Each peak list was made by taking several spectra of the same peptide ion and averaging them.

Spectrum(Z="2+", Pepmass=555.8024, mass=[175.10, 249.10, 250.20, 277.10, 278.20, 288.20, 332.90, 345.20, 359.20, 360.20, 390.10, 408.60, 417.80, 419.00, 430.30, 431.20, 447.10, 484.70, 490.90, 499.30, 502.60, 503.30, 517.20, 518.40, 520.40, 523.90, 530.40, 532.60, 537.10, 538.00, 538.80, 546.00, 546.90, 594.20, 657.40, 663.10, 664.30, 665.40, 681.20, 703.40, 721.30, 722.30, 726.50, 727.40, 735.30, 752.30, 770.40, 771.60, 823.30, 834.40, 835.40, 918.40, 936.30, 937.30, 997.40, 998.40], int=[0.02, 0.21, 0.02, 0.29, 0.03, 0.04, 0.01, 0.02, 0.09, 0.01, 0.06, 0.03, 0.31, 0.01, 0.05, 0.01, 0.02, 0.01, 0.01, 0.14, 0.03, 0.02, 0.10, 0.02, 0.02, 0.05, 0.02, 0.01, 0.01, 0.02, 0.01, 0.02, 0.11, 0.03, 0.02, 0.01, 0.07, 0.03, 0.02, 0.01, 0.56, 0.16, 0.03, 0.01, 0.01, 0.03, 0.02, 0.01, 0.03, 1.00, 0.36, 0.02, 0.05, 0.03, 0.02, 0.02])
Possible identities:
1. IYLGM[+15.9949]SAALR	99%
Molecular formula: C49H83N13O14S; Share of listed intensity explained: 87%; Backbone bonds with an ion: 9 of 9; From protein: Solute carrier organic anion transporter family member 1A3 (Slco1a3, P70502); Position in protein: 600-609; Taxon: Rattus norvegicus
Peaks accounted for: 834.40 y8; 721.30 y7; 835.40 y8 isotope; 417.80 y8^2; 277.10 b2; 249.10 a2; 722.30 y7 isotope; 499.30 y9^2 or y5-18; 546.90 prec-18^2; 517.20 y5; 359.20 y3; 664.30 y6; 390.10 b3; 936.30 b9; 430.30 y4; 288.20 y2; 594.20 b5; 937.30 b9 isotope; 752.30 b7; 823.30 b8; 665.40 y6 isotope; 997.40 y9; 175.10 y1; 998.40 y9 isotope; 431.20 y4 isotope; 360.20 y3 isotope

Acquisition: Sample origin: Rattus norvegicus. Precursors were fragmented using CID. Low-resolution MS/MS; allow 0.5 m/z on fragment masses.